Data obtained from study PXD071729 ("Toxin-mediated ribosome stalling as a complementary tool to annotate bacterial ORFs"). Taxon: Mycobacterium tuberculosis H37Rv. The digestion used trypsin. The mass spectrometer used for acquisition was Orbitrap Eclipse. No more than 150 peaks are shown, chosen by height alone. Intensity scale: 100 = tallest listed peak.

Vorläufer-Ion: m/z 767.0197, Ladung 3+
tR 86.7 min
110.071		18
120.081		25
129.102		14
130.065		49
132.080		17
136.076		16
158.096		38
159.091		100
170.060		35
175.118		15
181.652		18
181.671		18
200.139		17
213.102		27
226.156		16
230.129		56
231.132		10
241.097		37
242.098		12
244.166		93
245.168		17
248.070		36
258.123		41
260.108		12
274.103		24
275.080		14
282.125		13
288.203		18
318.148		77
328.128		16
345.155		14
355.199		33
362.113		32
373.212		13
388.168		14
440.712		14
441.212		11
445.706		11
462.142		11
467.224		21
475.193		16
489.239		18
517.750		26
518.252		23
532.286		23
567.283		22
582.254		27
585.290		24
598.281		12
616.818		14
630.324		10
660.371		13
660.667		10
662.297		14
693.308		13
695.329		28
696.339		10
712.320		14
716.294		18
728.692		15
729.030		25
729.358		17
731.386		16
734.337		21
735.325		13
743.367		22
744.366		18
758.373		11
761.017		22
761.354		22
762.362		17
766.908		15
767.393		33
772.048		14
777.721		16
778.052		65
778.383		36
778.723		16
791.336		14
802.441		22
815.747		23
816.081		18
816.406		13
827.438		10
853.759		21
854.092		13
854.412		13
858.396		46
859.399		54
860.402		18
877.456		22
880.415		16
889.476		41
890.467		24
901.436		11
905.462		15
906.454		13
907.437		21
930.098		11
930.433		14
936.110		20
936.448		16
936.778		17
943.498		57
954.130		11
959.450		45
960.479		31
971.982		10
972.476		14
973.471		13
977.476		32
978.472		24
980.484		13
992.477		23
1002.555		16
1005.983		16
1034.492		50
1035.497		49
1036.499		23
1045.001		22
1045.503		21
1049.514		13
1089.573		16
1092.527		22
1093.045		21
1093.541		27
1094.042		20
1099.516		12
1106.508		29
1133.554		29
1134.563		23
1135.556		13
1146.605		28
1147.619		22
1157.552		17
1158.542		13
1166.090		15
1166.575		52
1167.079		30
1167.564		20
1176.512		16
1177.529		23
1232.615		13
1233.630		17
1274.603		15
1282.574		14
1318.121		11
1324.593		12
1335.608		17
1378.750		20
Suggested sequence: QC(cam)VNLHPDGTAFTYIDYER - 99%
Modified residues: carbamidomethylation on C2 | Theoretical neutral mass: 2298.0375 Da | Mass error: -0.1 ppm | Explained intensity: 15% | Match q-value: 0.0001 | Protein match: Long-chain-fatty-acid--AMP ligase FadD23 (fadD23, P9WQ47) | Position in protein: 12-30 | Protein's organism: Mycobacterium tuberculosis | Measured neutral mass: 2298.037 Da
Assignments: 175.118: y1+, 467.224: y3+, 582.254: y4+, 695.329: y5+, 858.396: y6+, 959.450: y7+, 1106.508: y8+, 1177.529: y9+, 1335.608: y11+, 1005.983: y17++, 388.168: b3+, 859.399: b15++, 734.337: b6-H2O+, 735.325: b6-NH3+, 1176.512: b11-NH3+, 662.297: b12-NH3++, 712.320: b13-H2O++, 761.017: p-H2O+++, 110.071: immonium H, 120.081: immonium F, 136.076: immonium Y, 761.354: p-H2O+++ isotope
Likely also present: WASC(cam)NIFSTQDHAAAAVVVGPHGTPDEPK [z=4] - 244.166: y2+, 258.123: b2+, 345.155: b3+, 585.290: y5+, 880.415: y8+, 1034.492: y10+, 1133.554: y11+, 1232.615: y12+